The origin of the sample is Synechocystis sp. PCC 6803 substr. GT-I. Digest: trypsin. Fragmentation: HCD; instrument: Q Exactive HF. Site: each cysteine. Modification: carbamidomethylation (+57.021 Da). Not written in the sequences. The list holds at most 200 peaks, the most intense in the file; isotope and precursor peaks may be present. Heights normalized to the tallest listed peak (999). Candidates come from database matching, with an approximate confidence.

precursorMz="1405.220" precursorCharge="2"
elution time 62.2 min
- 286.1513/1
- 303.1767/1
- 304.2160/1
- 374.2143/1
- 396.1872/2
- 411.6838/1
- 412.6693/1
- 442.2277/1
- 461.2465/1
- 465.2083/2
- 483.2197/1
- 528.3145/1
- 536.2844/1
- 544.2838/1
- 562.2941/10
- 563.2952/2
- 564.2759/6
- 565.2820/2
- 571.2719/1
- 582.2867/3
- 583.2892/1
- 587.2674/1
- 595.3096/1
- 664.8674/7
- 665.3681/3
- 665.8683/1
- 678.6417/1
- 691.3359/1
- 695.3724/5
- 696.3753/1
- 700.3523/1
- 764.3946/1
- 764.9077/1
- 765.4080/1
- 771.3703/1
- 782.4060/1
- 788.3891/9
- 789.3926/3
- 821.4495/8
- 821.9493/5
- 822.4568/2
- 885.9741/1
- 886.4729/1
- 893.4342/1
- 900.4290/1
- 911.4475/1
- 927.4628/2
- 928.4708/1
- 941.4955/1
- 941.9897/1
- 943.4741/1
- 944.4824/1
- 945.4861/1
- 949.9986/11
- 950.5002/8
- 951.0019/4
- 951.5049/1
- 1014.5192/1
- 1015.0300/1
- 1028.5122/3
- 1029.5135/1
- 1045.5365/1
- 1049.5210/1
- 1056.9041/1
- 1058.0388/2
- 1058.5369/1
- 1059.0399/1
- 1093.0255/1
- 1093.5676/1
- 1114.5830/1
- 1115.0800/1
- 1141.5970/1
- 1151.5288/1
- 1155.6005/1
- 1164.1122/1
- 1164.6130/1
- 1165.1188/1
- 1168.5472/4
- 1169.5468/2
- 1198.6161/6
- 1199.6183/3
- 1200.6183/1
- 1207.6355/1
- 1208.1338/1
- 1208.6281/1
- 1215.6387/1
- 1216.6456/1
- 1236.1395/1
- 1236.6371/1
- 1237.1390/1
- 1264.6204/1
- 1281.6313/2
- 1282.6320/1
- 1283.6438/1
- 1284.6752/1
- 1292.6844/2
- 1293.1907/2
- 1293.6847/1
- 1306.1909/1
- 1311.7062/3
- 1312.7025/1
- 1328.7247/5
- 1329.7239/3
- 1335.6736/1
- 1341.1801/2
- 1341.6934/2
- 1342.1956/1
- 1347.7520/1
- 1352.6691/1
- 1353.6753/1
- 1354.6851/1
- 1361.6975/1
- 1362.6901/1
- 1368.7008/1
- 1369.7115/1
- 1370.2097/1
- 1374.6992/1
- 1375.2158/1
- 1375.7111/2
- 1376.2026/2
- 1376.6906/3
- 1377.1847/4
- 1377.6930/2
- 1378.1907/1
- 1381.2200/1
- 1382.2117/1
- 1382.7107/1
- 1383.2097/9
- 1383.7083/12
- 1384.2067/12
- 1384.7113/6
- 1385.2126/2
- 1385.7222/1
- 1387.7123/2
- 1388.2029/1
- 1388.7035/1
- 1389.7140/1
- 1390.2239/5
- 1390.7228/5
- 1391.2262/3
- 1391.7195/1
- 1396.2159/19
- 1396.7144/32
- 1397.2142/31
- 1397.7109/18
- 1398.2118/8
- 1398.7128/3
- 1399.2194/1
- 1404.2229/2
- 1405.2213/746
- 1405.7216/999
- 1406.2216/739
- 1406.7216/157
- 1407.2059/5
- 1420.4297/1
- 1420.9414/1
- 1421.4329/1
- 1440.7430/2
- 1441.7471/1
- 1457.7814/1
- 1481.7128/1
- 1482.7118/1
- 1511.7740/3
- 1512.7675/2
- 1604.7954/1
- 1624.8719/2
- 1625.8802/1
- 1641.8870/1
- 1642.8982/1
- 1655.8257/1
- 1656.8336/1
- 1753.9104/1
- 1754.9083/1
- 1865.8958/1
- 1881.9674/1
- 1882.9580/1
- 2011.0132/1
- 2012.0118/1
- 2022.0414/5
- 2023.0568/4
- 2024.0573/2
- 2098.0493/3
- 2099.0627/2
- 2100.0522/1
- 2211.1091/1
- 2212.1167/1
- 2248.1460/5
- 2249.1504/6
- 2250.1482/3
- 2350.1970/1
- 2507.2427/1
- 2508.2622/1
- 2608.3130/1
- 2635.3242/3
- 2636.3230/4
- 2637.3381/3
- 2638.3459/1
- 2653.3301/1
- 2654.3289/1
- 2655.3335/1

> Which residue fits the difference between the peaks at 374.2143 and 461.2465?
The separation is 87.0322, consistent with serine (S) at residue mass 87.0320.

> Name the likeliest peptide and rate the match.
(pyro)-QNLGSVLSEQELAELGLTRPETSAQR - 0.99

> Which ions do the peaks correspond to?
1405.7216 [precursor 2+ 13C]; 1405.2213 [precursor 2+]; 1406.2216 [precursor 2+ 13C2]; 1406.7216 [precursor 2+ 13C3]; 1396.7144 [precursor-H2O 2+ 13C]; 1397.2142 [precursor-H2O 2+ 13C2]; 1396.2159 [precursor-H2O 2+]; 1397.7109 [precursor-H2O 2+ 13C3]; 949.9986 [y17 2+]; 562.2941 [y5]; 788.3891 [y7]; 821.4495 [y15 2+]; 950.5002 [y17 2+ 13C]; 564.2759 [b6-H2O]; 2249.1504 [b21 13C]; 1198.6161 [y11-NH3]; 821.9493 [y15 2+ 13C]; 2022.0414 [b19]; 695.3724 [b7]; 1328.7247 [y12]; 2248.1460 [b21]; 2636.3230 [b25 13C]; 951.0019 [y17 2+ 13C2]; 2023.0568 [b19 13C]; 1168.5472 [b11]; 2635.3242 [b25]; 1511.7740 [y14-NH3]; 582.2867 [b6]; 789.3926 [y7 13C]; 2637.3381 [b25 13C2]; 1199.6183 [y11-NH3 13C]; 2098.0493 [y19-NH3]; 1028.5122 [y9-NH3]; 1329.7239 [y12 13C]; 2250.1482 [b21 13C2]; 1311.7062 [y12-NH3]; 1440.7430 [y13-NH3]; 396.1872 [b4]; 465.2083 [b5-H2O]; 2099.0627 [y19-NH3 13C]; 1341.6934 [y25-NH3 2+ 13C]; 927.4628 [y8-NH3]; 1293.1907 [y24 2+ 13C]; 563.2952 [y5 13C]; 1341.1801 [y25-NH3 2+]; 2024.0573 [b19 13C2]; 822.4568 [y15 2+ 13C2]; 1292.6844 [y24 2+]; 1512.7675 [y14-NH3 13C]; 1624.8719 [y15-NH3]; 1169.5468 [b11 13C]; 565.2820 [b6-H2O 13C]; 1058.0388 [y19 2+]; 1281.6313 [b12]; 1014.5192 [y18 2+]; 1312.7025 [y12-NH3 13C]; 1114.5830 [y20 2+]; 1754.9083 [y16-NH3 13C]; 1236.6371 [y23 2+ 13C]; 1753.9104 [y16-NH3]; 1441.7471 [y13-NH3 13C]; 1058.5369 [y19 2+ 13C]; 885.9741 [y16 2+]; 696.3753 [b7 13C]; 1352.6691 [b13]; 483.2197 [b5]; 1141.5970 [y10-NH3]; 1115.0800 [y20 2+ 13C]; 303.1767 [y2]; 893.4342 [b9-H2O]; 886.4729 [y16 2+ 13C]; 1342.1956 [y25-NH3 2+ 13C2]; 1282.6320 [b12 13C]; 1208.1338 [y22 2+ 13C]; 771.3703 [y7-NH3]; 1029.5135 [y9-NH3 13C]; 2211.1091 [y20-NH3]; 1881.9674 [y17-NH3]; 1236.1395 [y23 2+]; 1216.6456 [y11 13C]; 461.2465 [y4]; 1207.6355 [y22 2+]; 1215.6387 [y11]; 2212.1167 [y20-NH3 13C]; 286.1513 [y2-NH3]; 1164.1122 [y21 2+]; 2100.0522 [y19-NH3 13C2]; 782.4060 [b8]; 374.2143 [y3]; 951.5049 [y17 2+ 13C3]; 1882.9580 [y17-NH3 13C]; 928.4708 [y8-NH3 13C]; 2011.0132 [y18-NH3]; 1293.6847 [y24 2+ 13C2]; 583.2892 [b6 13C]; 1208.6281 [y22 2+ 13C2]; 1200.6183 [y11-NH3 13C2]; 1354.6851 [b13 13C2]; 2012.0118 [y18-NH3 13C]; 1641.8870 [y15]; 1165.1188 [y21 2+ 13C2]; 1164.6130 [y21 2+ 13C]; 2638.3459 [b25 13C3]; 2508.2622 [b24 13C]; 1283.6438 [b12 13C2]; 1457.7814 [y13]; 1481.7128 [b14]; 764.9077 [y14 2+]; 1482.7118 [b14 13C]; 1642.8982 [y15 13C]; 1625.8802 [y15-NH3 13C]; 1353.6753 [b13 13C]; 944.4824 [y8]; 2507.2427 [b24]; 1237.1390 [y23 2+ 13C2]; 911.4475 [b9]; 1059.0399 [y19 2+ 13C2]; 1045.5365 [y9]; 1151.5288 [b11-NH3]; 544.2838 [y5-H2O]; 442.2277 [int. QELA]; 1155.6005 [y21-NH3 2+]; 1049.5210 [y19-NH3 2+]; 764.3946 [b8-H2O]; 691.3359 [y6]; 945.4861 [y8 13C]

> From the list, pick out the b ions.
b4, b5, b6, b7, b8, b9, b11, b12, b13, b14, b19, b21, b24 and b25.

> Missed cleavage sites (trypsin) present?
Count: 0.

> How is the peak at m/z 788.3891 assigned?
Ion: y7. m/z: 788.3891. Corresponds to the last 7 residues (PETSAQR), charge 1+.

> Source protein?
Sll1835 protein (sll1835, P73111), residues 86 to 111.